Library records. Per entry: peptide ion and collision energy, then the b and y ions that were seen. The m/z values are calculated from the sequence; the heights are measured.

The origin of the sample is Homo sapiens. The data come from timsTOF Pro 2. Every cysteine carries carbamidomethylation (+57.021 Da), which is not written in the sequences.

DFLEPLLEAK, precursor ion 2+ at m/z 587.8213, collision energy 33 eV
376.187 93.60 = b3
460.277 100.00 = y4
505.229 95.21 = b4
573.361 40.80 = y5
670.413 77.59 = y6
799.456 36.01 = y7
912.540 65.58 = y8

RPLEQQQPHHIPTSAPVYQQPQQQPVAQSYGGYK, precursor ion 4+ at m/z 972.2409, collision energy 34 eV
424.219 31.64 = y4
437.209 13.28 = y8²⁺
535.269 42.94 = y10²⁺
557.791 22.03 = b9²⁺
587.282 27.12 = y5
599.299 57.62 = y11²⁺
626.321 37.57 = b10²⁺
663.328 31.91 = y12²⁺
674.314 28.81 = y6
682.863 38.13 = b11²⁺
775.884 100.00 = y14²⁺
802.373 23.17 = y7
825.429 14.40 = b14²⁺
839.913 40.67 = y15²⁺
860.948 46.61 = b15²⁺
873.410 23.45 = y8
903.942 39.26 = y16²⁺
959.008 26.56 = b17²⁺
972.479 59.62 = y9
985.474 30.52 = y17²⁺
1040.540 2.54 = b18²⁺
1069.531 32.50 = y10
1083.534 44.07 = y19²⁺
1104.569 28.81 = b19²⁺
1168.598 53.12 = b20²⁺
1197.590 19.49 = y11
1325.648 12.99 = y12
1345.183 26.56 = b23²⁺
1550.760 10.74 = y14

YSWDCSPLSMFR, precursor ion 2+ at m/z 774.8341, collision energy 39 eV
437.182 6.25 = b3
453.228 34.38 = y3
540.260 100.00 = y4
552.209 51.27 = b4
653.344 33.74 = y5
712.240 55.62 = b5
750.397 88.13 = y6
799.272 32.50 = b6
837.429 93.12 = y7
997.459 55.62 = y8
1112.486 23.75 = y9
1298.566 53.76 = y10
1385.598 32.50 = y11

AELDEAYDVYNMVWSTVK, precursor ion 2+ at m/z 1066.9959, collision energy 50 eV
429.198 56.64 = b4
434.261 41.09 = y4
558.241 26.03 = b5
620.340 100.00 = y5
629.278 26.49 = b6
719.409 30.13 = y6
792.341 80.81 = b7
850.449 22.83 = y7
907.368 31.96 = b8
964.492 9.59 = y8
1006.436 9.59 = b9
1127.555 45.65 = y9
1226.624 50.68 = y10
1341.651 41.55 = y11
1504.714 31.05 = y12

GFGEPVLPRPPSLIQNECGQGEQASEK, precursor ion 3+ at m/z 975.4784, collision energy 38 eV
363.187 6.37 = y3
391.161 55.42 = b4
488.214 35.03 = b5
562.283 43.95 = y5
587.282 36.30 = b6
668.775 75.78 = y12²⁺
691.326 34.40 = y6
700.366 40.14 = b7
732.805 100.00 = y13²⁺
794.946 75.78 = b15²⁺
889.405 51.61 = y16²⁺
916.489 64.99 = b17²⁺
1025.015 49.68 = b19²⁺
1113.034 71.34 = y20²⁺
1117.555 64.36 = b21²⁺
1169.576 57.32 = y21²⁺
1267.637 73.24 = y23²⁺

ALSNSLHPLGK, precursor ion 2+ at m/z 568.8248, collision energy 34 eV
414.271 100.00 = y4
473.235 17.30 = b5
551.330 31.76 = y5
723.378 22.33 = b7
865.489 22.33 = y8
952.521 15.72 = y9
990.537 29.88 = b10

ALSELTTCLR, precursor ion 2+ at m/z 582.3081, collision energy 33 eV
401.203 28.83 = b4
448.234 58.54 = y3
514.287 45.48 = b5
549.281 100.00 = y4
650.329 61.28 = y5
763.413 11.26 = y6
892.456 50.00 = y7
979.488 53.17 = y8
989.497 18.92 = b9

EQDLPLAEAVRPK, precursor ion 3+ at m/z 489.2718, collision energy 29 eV
385.730 91.94 = y7²⁺
442.272 77.59 = y8²⁺
486.219 56.88 = b4
490.798 69.53 = y9²⁺
570.372 41.38 = y5
583.272 47.12 = b5
696.356 33.91 = b6
699.415 100.00 = y6
770.452 47.71 = y7
883.536 13.79 = y8
980.589 71.83 = y9
1093.673 32.76 = y10

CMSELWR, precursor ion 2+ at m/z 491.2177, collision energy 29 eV
292.078 28.44 = b2
379.110 49.37 = b3
474.282 31.57 = y3
603.325 40.62 = y4
690.357 100.00 = y5
821.397 84.38 = y6

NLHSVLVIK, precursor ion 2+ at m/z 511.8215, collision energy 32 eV
365.193 87.74 = b3
452.225 62.26 = b4
472.349 72.85 = y4
551.294 41.48 = b5
658.450 73.39 = y6
664.378 66.50 = b6
763.446 100.00 = b7
795.509 49.46 = y7
908.593 36.69 = y8